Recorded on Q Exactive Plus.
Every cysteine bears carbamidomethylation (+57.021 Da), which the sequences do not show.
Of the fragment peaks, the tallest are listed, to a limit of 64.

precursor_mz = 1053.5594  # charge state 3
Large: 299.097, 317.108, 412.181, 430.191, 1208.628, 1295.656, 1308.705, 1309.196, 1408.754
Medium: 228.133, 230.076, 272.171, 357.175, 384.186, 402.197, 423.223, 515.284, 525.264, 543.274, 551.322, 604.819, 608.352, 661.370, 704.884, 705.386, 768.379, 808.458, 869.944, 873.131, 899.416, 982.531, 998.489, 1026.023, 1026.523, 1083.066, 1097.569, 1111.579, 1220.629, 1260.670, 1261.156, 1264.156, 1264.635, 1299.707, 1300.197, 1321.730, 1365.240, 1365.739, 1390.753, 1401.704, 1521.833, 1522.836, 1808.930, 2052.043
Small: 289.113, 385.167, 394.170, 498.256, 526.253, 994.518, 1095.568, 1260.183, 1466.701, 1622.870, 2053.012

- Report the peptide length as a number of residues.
  Residues: 29.

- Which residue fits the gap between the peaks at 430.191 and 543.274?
  With a residue mass of 113.084, leucine or isoleucine (L/I) matches the gap of 113.083.

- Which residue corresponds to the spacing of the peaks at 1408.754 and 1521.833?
  The residue mass of leucine or isoleucine (L/I) is 113.084, which matches the gap of 113.079.

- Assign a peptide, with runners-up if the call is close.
  DNSILPPLDKEKGETLLSPLVMCGPHGLK 99%

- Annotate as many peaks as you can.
  230.08: b2; 289.11: a3; 299.10: b3-H2O; 317.11: b3; 402.20: a4; 412.18: b4-H2O; 423.22: internal PPLD; 430.19: b4; 515.28: a5; 525.26: b5-H2O; 526.25: b5-NH3; 543.27: b5; 551.32: y5; 604.82: y11^2; 608.35: y6; 704.88: y13^2; 705.39: y13^2 M+1; 768.38: y7; 899.42: y8; 998.49: y9; 1097.57: y20^2; 1111.58: y10; 1208.63: y11; 1260.18: y23^2; 1260.67: y23^2 M+1; 1261.16: y23^2 M+2; 1295.66: y12; 1299.71: y24-H2O^2; 1300.20: y24-NH3^2; 1308.71: y24^2; 1309.20: y24^2 M+1; 1365.24: y25^2; 1365.74: y25^2 M+1; 1408.75: y13; 1521.83: y14; 1522.84: y14 M+1; 1622.87: y15; 1808.93: y17

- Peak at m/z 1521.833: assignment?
  The peak at m/z 1521.833 is assigned to y14, which represents the last 14 residues (LLSPLVMCGPHGLK), charge 1+.

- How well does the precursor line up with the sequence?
  The calculated m/z equals 1053.5578; accordingly, the error equals +1.5 ppm.

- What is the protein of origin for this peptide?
  Tight junction protein 1 (Tjp1, P39447), residues 1675 to 1703.